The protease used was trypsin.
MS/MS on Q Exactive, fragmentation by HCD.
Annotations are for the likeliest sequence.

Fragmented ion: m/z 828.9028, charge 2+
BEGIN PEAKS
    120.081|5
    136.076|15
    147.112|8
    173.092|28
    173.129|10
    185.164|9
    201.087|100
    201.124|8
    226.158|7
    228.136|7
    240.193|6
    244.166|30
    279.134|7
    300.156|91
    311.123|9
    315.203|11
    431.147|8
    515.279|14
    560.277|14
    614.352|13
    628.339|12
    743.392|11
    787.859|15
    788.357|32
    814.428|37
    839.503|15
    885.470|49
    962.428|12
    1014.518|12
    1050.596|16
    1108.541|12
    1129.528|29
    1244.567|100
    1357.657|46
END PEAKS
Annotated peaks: y1 +K 147.112, y2 +P 244.166, y3 +A 315.203, y5 +AE 515.279, y6 +V 614.352, y7 +E 743.392, y8 +A 814.428, y9 +A 885.470, y10 +E 1014.518, y11 +D 1129.528, y12 +D 1244.567, y13 +I 1357.657, b2 +AE 201.087, b3 +V 300.156, a2 173.092
Top candidate: AEVIDDEAAEVAEAPK
Probability: 99%
Other contenders: none in contention
Elemental formula: C70H113N17O29
Matched intensity: 72%
Bonds covered: 13 of 15
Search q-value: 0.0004
Measured neutral mass: 1655.791 Da
Order not fixed by the main ion series: A1-E2, A12-E13